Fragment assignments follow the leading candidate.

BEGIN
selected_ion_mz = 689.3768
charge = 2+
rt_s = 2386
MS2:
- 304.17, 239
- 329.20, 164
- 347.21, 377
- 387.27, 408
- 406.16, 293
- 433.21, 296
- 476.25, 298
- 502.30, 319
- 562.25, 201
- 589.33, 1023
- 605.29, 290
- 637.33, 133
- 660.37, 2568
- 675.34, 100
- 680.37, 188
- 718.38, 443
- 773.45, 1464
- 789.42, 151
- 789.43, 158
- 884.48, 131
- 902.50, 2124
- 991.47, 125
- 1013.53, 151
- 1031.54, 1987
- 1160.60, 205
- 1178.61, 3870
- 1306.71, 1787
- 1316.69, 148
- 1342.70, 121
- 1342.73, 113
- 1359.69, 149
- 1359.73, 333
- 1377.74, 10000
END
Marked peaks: 387.27 is y3; 502.30 is y4; 589.33 is y5; 660.37 is y6; 773.45 is y7; 902.50 is y8; 1031.54 is y9; 1178.61 is y10; 1306.71 is y11; 347.21 is b3; 476.25 is b4; 605.29 is b5; 718.38 is b6; 789.42 is b7; 991.47 is b9; 884.48 is y8-H2O; 1013.53 is y9-H2O; 1160.60 is y10-H2O; 329.20 is b3-H2O; 680.37 is p-H2O²⁺; 1377.74 is p; 406.16 is int(FEQ(deam))
ID: AKFEQ(deam)LASDLVR [near certain]
Mods: deamidation on Q5
Calculated monoisotopic mass: 1376.7300 Da
Mass error: +6.6 ppm
Share of listed intensity explained: 93%
Bond coverage: 9 of 11
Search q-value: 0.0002
Source protein: Chaperone protein DnaK (dnaK, A0A3M7LBM4)
Protein positions: 297-308
Taxon: Chryseobacterium nematophagum
Measured neutral mass: 1376.739 Da
Order not fixed by the main ion series: L10-R12

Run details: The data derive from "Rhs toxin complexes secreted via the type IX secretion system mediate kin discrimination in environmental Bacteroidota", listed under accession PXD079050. This sample is of Chryseobacterium nematophagum origin. Sample details: material: culture supernatant (secreted proteins); time: overnight culture; extract: TCA precipitation. Enzyme: trypsin. Acquisition was done on timsTOF HT.